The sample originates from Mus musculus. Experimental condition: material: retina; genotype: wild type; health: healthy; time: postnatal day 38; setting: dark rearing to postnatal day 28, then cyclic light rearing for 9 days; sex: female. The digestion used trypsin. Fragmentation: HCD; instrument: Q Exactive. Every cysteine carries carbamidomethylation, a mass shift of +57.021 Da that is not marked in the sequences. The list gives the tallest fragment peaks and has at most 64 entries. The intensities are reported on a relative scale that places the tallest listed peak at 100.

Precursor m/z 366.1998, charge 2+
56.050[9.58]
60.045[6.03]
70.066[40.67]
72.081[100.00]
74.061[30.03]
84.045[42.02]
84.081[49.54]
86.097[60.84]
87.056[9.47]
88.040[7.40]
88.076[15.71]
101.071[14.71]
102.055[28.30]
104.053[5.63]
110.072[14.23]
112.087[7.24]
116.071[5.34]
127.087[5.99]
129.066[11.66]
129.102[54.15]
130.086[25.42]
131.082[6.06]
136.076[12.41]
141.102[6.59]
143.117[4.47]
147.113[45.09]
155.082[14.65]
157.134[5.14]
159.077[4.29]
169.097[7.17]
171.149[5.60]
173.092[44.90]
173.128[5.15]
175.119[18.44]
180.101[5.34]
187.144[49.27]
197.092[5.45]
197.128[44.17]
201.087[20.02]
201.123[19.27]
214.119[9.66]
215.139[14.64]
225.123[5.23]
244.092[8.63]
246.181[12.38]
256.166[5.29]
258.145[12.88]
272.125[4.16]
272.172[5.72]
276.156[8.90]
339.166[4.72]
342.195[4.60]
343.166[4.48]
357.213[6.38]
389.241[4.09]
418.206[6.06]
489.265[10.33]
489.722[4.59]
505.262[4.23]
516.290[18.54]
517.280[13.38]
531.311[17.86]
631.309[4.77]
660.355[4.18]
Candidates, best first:
* AEAALEK	confident, 99%
Modified residues: none
Molecular formula: C31H54N8O12
Precursor mass error: -1.5 ppm
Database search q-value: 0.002
Species: Mus musculus
Precursor neutral mass: 730.385 Da
Stretches of unproven order: none
Fragment matches: imm. E-H2O (84.045), imm. K-NH3 (84.081), imm. L/I (86.097), imm. E (102.055), y1-H2O (129.102), y1-NH3 (130.086), y1 (147.113), a2 (173.092), b2 (201.087), int. AAL (256.166), y2-H2O (258.145), b3 (272.125), y2 (276.156), b4 (343.166), y3 (389.241), y5 (531.311), y6 (660.355)